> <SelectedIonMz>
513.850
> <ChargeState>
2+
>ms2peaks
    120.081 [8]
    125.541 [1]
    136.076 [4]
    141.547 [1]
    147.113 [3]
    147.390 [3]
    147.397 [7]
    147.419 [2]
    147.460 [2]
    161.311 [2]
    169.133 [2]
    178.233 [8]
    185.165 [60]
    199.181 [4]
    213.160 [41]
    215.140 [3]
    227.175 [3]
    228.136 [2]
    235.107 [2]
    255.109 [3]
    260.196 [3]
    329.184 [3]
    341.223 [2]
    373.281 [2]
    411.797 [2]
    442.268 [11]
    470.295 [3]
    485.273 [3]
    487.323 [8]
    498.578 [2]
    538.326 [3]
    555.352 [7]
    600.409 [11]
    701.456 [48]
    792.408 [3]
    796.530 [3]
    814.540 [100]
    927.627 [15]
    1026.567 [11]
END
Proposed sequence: VLLTLNILK (0.99)
Explained intensity: 80%
Backbone bonds with an ion: 8 of 8
Observed mass: 1025.685 Da
Order taken from the database: none
Fragment matches: 147.113 = y1, 185.165 = a2, 199.181 = internal-LL-CO, 213.160 = b2, 215.140 = internal-LT, 227.175 = internal-LL, 228.136 = internal-LN, 260.196 = y2, 329.184 = internal-TLN, 373.281 = y3, 442.268 = internal-LTLN, 470.295 = y4-NH3, 487.323 = y4, 600.409 = y5, 701.456 = y6, 796.530 = y7-H2O, 814.540 = y7, 927.627 = y8

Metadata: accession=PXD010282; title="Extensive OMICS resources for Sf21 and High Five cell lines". The study's record names Spodoptera frugiperda and Trichoplusia ni. Experimental condition: strain: High Five; material: cells; extract: tryptic peptides, high pH reversed-phase prefractionated; method: MaxQuant Andromeda peak list, HCD FTMS. Protease used: trypsin. Charge deconvolution was applied to those fragments whose charge was readable.